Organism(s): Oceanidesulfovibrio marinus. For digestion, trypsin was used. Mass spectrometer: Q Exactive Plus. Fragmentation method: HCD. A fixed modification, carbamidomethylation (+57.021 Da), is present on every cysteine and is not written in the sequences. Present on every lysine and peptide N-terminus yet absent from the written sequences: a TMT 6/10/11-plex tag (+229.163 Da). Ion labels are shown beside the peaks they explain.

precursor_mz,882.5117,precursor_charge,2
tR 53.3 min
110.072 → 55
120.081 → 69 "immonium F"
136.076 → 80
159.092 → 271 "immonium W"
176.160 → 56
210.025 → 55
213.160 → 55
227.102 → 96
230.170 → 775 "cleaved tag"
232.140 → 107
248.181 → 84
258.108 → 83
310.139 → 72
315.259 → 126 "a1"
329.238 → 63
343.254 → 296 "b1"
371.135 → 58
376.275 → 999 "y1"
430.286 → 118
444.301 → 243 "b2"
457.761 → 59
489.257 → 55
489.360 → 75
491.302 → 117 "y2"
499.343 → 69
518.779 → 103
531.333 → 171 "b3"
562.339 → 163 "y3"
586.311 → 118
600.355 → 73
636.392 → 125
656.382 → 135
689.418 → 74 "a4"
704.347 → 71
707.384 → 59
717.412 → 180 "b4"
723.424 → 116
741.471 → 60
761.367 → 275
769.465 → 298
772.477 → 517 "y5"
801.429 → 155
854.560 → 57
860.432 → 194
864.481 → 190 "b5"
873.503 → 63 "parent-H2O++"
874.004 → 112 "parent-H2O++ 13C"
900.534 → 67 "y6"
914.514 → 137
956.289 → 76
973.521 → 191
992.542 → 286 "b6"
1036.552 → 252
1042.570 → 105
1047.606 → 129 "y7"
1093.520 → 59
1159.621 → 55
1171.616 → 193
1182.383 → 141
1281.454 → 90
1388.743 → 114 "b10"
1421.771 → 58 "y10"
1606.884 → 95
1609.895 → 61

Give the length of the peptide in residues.
11 amino acid residues.

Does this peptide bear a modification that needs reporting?
No modification to report.

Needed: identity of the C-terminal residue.
Lysine (K)

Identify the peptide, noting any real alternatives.
- LTSWFQPIADK, 99%

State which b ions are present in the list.
b1, b2, b3, b4, b5, b6 and b10.

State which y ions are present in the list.
y1, y2, y3, y5, y6, y7 and y10.

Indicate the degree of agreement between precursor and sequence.
Referenced to the computed m/z of 882.5085, the error is +3.7 ppm.

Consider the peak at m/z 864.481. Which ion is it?
Ion: b5. m/z: 864.481. Corresponds to the first 5 residues (LTSWF), charge 1+.